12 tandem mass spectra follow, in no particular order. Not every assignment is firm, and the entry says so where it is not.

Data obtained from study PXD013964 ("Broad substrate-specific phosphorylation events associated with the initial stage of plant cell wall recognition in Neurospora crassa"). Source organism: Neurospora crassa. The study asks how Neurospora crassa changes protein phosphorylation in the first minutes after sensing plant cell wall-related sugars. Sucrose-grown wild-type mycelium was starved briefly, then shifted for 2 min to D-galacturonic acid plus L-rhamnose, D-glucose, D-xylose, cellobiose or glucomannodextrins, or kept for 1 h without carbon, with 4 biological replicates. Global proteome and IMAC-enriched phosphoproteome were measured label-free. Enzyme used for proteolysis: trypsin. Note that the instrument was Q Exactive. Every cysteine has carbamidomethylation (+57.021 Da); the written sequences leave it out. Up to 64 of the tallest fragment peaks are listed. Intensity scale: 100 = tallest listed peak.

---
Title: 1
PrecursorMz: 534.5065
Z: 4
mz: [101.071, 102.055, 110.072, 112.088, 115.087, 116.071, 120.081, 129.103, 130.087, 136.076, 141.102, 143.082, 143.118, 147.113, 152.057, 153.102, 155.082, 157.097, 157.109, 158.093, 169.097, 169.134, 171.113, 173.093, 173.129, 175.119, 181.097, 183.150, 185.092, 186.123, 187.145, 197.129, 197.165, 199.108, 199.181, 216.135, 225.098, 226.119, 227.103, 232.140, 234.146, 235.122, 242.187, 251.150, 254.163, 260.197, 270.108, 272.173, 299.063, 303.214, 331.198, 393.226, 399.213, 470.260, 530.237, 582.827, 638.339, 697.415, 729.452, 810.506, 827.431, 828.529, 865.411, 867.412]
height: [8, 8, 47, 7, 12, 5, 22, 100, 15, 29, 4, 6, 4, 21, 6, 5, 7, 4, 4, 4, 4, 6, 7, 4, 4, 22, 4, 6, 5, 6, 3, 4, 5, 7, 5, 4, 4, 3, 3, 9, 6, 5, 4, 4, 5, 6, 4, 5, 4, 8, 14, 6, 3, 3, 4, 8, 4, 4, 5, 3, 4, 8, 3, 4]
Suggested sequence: TPGKSS[+79.9663]PVKLPM[+15.9949]SEMHPSK with an M+1 precursor
Assignment confidence: 0.50
Could also be: TPGKS[+79.9663]SPVKLPM[+15.9949]SEMHPSK with an M+1 precursor (0.10); TPGKS[+79.9663]SPVKLPMSEM[+15.9949]HPSK with an M+1 precursor (0.05)
Annotated peaks (first sequence): 129.103 y1-H2O, 110.072 immonium H, 147.113 y1, 130.087 y1-NH3, 331.198 y3, 102.055 immonium E, 171.113 a2, 199.108 b2, 234.146 y2, 530.237 y9 2+, 181.097 b2-H2O, 216.135 y2-H2O, 157.097 y3-H2O 2+, 226.119 y4-NH3 2+

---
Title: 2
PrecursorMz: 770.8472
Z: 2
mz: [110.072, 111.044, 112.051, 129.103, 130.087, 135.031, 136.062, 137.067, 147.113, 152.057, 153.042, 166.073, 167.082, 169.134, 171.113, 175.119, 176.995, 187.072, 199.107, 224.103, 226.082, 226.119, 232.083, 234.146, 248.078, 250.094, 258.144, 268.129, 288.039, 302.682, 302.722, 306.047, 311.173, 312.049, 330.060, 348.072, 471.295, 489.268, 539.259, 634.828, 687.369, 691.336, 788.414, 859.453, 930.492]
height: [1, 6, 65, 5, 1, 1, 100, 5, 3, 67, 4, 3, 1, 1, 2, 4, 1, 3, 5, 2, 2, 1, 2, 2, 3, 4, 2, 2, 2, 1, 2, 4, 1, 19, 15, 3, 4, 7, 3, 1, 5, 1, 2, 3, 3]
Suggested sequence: SSS[+79.9663]PTAAATPTPSASK
Assignment confidence: 0.70
Could also be: SSSPT[+79.9663]AAATPTPSASK (0.10)
Annotated peaks (first sequence): 489.268 y5, 129.103 y1-H2O, 687.369 y7, 930.492 y10, 859.453 y9, 147.113 y1, 234.146 y2, 788.414 y8, 130.087 y1-NH3, 634.828 y14-H3PO4 2+

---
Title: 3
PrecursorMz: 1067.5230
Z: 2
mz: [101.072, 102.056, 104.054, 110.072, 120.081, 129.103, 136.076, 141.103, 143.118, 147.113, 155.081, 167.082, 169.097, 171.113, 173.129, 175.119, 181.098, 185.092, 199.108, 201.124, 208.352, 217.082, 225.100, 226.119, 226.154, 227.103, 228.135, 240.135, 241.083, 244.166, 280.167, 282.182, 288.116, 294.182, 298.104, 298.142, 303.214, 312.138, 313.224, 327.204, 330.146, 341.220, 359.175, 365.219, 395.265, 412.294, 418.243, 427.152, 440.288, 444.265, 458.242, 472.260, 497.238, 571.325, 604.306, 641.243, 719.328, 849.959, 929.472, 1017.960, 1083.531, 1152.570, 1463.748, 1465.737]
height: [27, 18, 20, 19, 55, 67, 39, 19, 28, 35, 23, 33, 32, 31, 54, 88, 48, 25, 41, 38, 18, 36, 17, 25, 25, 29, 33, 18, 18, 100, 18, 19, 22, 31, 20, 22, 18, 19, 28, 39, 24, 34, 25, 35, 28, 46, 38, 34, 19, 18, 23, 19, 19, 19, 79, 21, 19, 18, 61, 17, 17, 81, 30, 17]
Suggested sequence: VGLGIMPTIPGS[+79.9663]PIDATQER with an M+2 precursor
Assignment confidence: 0.85
PTMs: phosphorylation on S12
Annotated peaks: 175.119 y1, 1152.570 y11-H3PO4, 604.306 y5, 129.103 a2, 929.472 y8, 412.294 a5, 327.204 b4, 341.220 internal GLGI, 228.135 internal GLG, 1463.748 y14-H3PO4, 101.072 immonium Q, 330.146 internal MPT, 104.054 immonium M, 312.138 internal MPT-H2O, 719.328 y6, 440.288 b5, 571.325 b6, 102.056 immonium E

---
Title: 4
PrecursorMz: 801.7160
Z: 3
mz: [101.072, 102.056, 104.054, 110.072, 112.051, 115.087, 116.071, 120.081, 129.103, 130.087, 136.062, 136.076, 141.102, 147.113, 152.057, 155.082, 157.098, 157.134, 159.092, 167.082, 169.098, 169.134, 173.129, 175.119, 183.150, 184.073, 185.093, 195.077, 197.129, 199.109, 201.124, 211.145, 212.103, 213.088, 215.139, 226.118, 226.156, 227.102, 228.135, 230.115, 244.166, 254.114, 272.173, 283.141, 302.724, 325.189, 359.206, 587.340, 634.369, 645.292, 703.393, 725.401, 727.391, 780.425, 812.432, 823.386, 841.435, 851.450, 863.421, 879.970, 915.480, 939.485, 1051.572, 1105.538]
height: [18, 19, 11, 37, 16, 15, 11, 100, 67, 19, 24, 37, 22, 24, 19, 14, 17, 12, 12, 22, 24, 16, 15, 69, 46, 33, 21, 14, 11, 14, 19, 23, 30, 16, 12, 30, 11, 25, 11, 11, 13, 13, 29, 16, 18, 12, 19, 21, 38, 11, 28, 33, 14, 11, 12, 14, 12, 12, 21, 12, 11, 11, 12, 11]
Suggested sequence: RYPNFANLEM[+15.9949]PLNAS[+79.9663]PIAMR with an M+2 precursor
Assignment confidence: 0.85
PTMs: oxidation on M10 and phosphorylation on S15 | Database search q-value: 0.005
Annotated peaks: 120.081 immonium F, 175.119 y1, 136.076 immonium Y, 587.340 y5, 863.421 b7, 102.056 immonium E, 727.391 y7-H3PO4, 1051.572 y10-H3PO4, 841.435 y8-H3PO4, 325.189 internal PLN, 1105.538 b9, 104.054 immonium M

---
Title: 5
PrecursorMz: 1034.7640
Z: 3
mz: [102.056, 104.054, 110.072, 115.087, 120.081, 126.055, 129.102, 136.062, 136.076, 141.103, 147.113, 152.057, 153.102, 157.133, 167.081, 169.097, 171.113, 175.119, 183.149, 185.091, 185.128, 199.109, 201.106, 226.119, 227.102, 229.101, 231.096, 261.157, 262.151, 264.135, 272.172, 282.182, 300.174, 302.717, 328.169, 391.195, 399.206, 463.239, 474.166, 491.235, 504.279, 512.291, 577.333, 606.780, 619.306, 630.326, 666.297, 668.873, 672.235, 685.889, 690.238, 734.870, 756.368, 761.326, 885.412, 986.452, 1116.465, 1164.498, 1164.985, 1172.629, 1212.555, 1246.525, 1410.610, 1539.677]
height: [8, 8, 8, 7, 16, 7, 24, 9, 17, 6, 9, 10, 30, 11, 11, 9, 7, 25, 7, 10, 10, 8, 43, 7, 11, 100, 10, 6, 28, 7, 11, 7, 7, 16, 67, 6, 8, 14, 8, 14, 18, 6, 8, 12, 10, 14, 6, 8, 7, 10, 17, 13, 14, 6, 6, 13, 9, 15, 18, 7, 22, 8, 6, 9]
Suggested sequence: IAPMVYPSCETDVES[+79.9663]EPETEHDLESR with an M+2 precursor
Assignment confidence: 0.90
Could also be: IAPMVYPS[+79.9663]CETDVESEPETEHDLESR with an M+2 precursor (0.05)
PTMs: phosphorylation on S15
Annotated peaks (first sequence): 328.169 internal PMV, 262.151 y2, 175.119 y1, 1212.555 y10, 504.279 y4, 136.076 immonium Y, 690.238 internal PSCETD, 1164.498 y20-H3PO4 2+, 756.368 y6, 491.235 internal PMVY, 986.452 y8, 606.780 y10 2+, 157.133 a2, 185.128 b2, 619.306 y5, 1539.677 y13-H3PO4, 399.206 internal APMV, 104.054 immonium M, 110.072 immonium H, 474.166 internal PSCE, 102.056 immonium E, 282.182 b3, 885.412 y7, 391.195 y3, 512.291 b5, 1410.610 y12-H3PO4

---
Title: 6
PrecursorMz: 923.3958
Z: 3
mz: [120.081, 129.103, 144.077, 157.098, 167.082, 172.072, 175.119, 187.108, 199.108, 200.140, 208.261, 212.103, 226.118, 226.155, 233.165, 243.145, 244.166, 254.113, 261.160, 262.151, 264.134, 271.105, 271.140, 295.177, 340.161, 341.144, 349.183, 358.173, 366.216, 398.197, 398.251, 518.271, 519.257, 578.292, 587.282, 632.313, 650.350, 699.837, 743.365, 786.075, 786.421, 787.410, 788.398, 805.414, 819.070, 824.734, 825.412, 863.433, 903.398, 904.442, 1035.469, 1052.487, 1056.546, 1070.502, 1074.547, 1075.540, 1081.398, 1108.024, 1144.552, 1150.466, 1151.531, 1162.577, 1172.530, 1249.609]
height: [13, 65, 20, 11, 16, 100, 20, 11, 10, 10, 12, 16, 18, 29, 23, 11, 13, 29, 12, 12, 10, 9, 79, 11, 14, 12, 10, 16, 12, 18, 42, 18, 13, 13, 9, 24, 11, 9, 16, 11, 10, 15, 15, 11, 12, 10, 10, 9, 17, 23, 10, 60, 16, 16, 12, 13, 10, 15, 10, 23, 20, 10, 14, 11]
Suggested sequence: NGVSPTTGANYT[+79.9663]EKVPS[+79.9663]NGTNGAQSR with an M+1 precursor
Assignment confidence: 0.20
Could also be: NGVSPTTGANY[+79.9663]TEKVPS[+79.9663]NGTNGAQSR with an M+1 precursor (0.15); NGVSPTTGANYTEKVPS[+79.9663]NGT[+79.9663]NGAQSR with an M+1 precursor (0.15); NGVSPTT[+79.9663]GANYTEKVPS[+79.9663]NGTNGAQSR with an M+1 precursor (0.10)
Annotated peaks (first sequence): 172.072 b2, 271.140 b3, 254.113 b3-NH3, 632.313 y6, 1150.466 y11-H2O, 144.077 a2, 175.119 y1, 518.271 y5, 1070.502 y11-H3PO4, 358.173 b4, 340.161 b4-H2O, 341.144 b4-NH3, 262.151 y2, 243.145 a3

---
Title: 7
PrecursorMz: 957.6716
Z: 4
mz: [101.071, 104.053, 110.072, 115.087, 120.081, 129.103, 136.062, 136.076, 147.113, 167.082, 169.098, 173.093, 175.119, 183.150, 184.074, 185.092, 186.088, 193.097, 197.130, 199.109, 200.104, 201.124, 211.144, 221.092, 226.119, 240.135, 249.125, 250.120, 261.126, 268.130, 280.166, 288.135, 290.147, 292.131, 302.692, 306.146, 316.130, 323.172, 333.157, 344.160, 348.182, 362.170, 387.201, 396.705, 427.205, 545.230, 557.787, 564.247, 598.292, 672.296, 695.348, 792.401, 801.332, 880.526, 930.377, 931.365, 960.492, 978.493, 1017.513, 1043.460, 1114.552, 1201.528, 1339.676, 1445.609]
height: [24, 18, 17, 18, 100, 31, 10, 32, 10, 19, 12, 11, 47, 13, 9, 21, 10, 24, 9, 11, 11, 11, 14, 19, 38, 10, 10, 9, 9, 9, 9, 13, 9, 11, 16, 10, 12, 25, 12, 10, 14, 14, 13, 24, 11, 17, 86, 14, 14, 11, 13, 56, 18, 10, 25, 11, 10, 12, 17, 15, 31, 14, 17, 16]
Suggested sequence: GYATSTPLS[+79.9663]PSVQANFQGFTFVDESALEENMHDR with an M+2 precursor
Assignment confidence: 0.25
Could also be: GYATST[+79.9663]PLSPSVQANFQGFTFVDESALEENMHDR with an M+2 precursor (0.25); GYATS[+79.9663]TPLSPSVQAN[+0.9840]FQGFTFVDESALEENMHDR with an M+1 precursor (0.10); GYATS[+79.9663]TPLSPSVQANFQGFTFVDESALEENMHDR with an M+2 precursor (0.10)
Annotated peaks (first sequence): 120.081 immonium F, 175.119 y1, 136.076 immonium Y, 930.377 y7, 101.071 immonium Q, 193.097 a2, 221.092 b2, 104.053 immonium M, 801.332 y6, 110.072 immonium H, 1445.609 y12, 1043.460 y8, 362.170 internal FVD, 1201.528 y10, 288.135 internal GFT-H2O, 333.157 internal ANF, 292.131 b3, 427.205 y3, 672.296 y5, 306.146 internal GFT, 290.147 y2

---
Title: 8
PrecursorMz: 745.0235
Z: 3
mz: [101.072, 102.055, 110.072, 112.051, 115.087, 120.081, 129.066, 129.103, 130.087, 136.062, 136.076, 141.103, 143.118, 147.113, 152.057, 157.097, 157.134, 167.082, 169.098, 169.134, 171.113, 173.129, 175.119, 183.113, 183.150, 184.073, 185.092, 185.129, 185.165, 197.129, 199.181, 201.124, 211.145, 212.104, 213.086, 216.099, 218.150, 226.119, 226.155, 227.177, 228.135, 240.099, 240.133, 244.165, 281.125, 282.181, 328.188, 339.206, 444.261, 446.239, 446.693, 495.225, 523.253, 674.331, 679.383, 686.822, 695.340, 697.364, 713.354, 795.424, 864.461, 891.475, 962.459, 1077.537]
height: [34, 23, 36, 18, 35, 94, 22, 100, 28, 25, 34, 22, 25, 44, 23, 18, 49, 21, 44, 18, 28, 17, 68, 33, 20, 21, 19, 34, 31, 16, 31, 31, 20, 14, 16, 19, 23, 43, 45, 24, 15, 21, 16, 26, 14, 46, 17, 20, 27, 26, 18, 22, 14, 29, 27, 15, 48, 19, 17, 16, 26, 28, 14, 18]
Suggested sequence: no peptide assigned

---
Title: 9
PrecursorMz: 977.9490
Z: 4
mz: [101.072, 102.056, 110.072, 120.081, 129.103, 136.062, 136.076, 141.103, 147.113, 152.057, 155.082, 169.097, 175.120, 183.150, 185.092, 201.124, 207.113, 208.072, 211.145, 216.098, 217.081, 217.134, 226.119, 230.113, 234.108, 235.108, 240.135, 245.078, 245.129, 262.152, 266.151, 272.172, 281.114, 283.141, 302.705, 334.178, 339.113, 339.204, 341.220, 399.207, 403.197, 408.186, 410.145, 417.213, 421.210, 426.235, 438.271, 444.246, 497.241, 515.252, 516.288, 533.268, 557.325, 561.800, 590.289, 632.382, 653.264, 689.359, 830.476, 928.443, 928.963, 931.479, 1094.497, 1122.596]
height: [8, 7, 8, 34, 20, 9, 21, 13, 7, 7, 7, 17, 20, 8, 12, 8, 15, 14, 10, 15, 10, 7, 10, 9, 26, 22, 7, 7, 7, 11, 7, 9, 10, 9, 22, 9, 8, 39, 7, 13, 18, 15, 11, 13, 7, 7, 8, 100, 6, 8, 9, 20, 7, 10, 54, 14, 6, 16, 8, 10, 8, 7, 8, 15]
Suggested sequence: SFVDGEPGMS[+79.9663]PTVYTTPSGTTAPALSGATDELVGPSSSR with an M+2 precursor
Assignment confidence: 0.25
Could also be: SFVDGEPGMSPTVY[+79.9663]TTPSGTTAPALSGATDELVGPSSSR with an M+2 precursor (0.20)
Annotated peaks (first sequence): 590.289 y6, 120.081 immonium F, 235.108 b2, 136.076 immonium Y, 175.120 y1, 533.268 y5, 689.359 y7, 216.098 internal SGA, 207.113 a2, 262.152 y2, 230.113 internal GAT, 334.178 b3, 515.252 y5-H2O, 240.135 internal APA, 245.129 y2-NH3, 426.235 internal PALSG, 102.056 immonium E, 931.479 y9

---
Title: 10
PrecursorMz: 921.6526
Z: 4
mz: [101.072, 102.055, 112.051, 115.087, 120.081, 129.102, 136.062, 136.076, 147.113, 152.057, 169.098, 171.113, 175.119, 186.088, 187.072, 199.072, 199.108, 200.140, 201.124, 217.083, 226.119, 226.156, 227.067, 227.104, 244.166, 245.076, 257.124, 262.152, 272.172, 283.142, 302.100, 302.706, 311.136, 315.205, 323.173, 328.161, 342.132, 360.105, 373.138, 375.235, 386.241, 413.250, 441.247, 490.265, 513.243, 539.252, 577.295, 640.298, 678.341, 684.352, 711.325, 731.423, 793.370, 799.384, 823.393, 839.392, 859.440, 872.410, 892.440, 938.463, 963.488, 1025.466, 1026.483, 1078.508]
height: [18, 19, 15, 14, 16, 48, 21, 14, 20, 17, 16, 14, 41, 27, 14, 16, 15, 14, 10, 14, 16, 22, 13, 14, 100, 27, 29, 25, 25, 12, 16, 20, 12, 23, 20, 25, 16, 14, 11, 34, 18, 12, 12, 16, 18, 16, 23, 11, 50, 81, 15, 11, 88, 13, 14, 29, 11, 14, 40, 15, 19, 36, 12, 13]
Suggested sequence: ANAAITS[+79.9663]PTEEQPPQSETAQVEDEDAVDTSDLSR with an M+2 precursor
Assignment confidence: 0.55
Could also be: ANAAITSPT[+79.9663]EEQPPQSETAQVEDEDAVDTSDLSR with an M+2 precursor (0.05); ANAAITS[+79.9663]PTEEQPPQSETAQ[+0.9840]VEDEDAVDTSDLSR with an M+1 precursor (0.05); ANAAIT[+79.9663]SPTEEQPPQSETAQVEDEDAVDTSDLSR with an M+2 precursor (0.05)
Annotated peaks (first sequence): 793.370 y7, 678.341 y6, 175.119 y1, 892.440 y8, 375.235 y3, 257.124 b3, 186.088 b2, 328.161 b4, 262.152 y2, 577.295 y5, 323.173 internal QPP, 963.488 y9, 102.055 immonium E, 101.072 immonium Q, 490.265 y4, 938.463 b10-H3PO4, 360.105 internal DED, 1078.508 y10, 311.136 b4-NH3, 441.247 b5, 413.250 a5, 640.298 internal PPQSET

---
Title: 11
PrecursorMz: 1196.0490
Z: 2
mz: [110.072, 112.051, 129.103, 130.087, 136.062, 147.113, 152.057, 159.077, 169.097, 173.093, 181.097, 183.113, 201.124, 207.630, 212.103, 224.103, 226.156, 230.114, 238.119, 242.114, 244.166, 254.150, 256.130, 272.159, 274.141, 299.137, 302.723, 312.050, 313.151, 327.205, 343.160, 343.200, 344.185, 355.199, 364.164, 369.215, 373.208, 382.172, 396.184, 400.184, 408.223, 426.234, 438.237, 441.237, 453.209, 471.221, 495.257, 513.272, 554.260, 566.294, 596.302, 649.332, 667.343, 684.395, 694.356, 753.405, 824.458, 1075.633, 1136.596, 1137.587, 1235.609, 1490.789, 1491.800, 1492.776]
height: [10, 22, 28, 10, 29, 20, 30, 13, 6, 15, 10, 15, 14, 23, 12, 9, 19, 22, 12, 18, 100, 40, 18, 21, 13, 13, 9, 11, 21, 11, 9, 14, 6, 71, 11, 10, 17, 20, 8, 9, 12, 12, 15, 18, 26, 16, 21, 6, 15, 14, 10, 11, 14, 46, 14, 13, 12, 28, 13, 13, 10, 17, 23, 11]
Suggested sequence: LSAASTATPSAVAS[+79.9663]ATAS[+79.9663]PTLEPK with an M+2 precursor
Assignment confidence: 0.40
Could also be: LSAASTAT[+79.9663]PSAVASATAS[+79.9663]PTLEPK with an M+2 precursor (0.30); LSAASTATPS[+79.9663]AVASATAS[+79.9663]PTLEPK with an M+2 precursor (0.05)
Annotated peaks (first sequence): 244.166 y2, 355.199 y3-H2O, 684.395 y6, 254.150 b3-H2O, 129.103 y1-H2O, 230.114 internal SAA, 272.159 b3, 147.113 y1, 226.156 y2-H2O, 441.237 internal PTLE, 256.130 internal PSA, 373.208 y3, 183.113 b2-H2O, 201.124 b2, 343.200 b4, 274.141 internal TAT, 426.234 internal PSAVA, 212.103 internal SAA-H2O, 824.458 y8-H3PO4, 238.119 internal PSA-H2O, 130.087 y1-NH3, 513.272 b6-H2O, 344.185 internal TLE

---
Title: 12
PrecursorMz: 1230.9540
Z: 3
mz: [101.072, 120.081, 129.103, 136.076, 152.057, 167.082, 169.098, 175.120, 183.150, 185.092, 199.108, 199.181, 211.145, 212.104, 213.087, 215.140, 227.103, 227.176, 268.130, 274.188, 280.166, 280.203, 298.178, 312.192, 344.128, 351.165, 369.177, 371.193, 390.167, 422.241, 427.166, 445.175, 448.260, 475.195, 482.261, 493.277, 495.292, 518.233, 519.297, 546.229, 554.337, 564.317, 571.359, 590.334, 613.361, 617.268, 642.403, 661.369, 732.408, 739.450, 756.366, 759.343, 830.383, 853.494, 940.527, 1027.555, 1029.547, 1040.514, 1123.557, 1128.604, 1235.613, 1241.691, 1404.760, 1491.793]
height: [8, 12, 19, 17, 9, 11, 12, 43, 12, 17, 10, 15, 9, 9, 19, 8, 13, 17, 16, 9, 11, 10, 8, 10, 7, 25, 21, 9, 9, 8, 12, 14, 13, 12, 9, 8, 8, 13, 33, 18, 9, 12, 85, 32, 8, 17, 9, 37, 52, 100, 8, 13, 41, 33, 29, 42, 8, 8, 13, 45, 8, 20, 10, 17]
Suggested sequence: APS[+79.9663]PLAAAAPITPDMTPSTTLLSYLTSSNPAPSLVR with an M+2 precursor
Assignment confidence: 0.99
PTMs: phosphorylation on S3 | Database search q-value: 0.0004
Annotated peaks: 739.450 y7, 571.359 y5, 732.408 b9-H3PO4, 1128.604 y11, 175.120 y1, 1027.555 y10, 830.383 b9, 661.369 b8-H3PO4, 519.297 b6-H3PO4, 853.494 y8, 590.334 b7-H3PO4, 940.527 y9, 1241.691 y12, 213.087 internal PD, 546.229 b5, 136.076 immonium Y, 185.092 internal PS, 617.268 b6, 227.176 internal LL, 1491.793 y14, 199.181 internal LL-CO, 445.175 internal TPDM, 1123.557 b12-H2O, 759.343 b8, 448.260 b5-H3PO4, 169.098 b2, 475.195 internal PS[+79.9663]PL, 183.150 internal PL-CO, 280.166 internal PSL-H2O, 167.082 internal PS-H2O, 199.108 internal TP, 312.192 internal PIT, 1404.760 y13, 211.145 internal PL, 212.104 internal NP, 554.337 y5-NH3, 390.167 internal TSSN, 642.403 y6, 274.188 y2, 495.292 internal PLAAAA, 613.361 internal PSTTLL, 1040.514 b11, 298.178 internal PSL, 215.140 internal IT, 344.128 internal PDM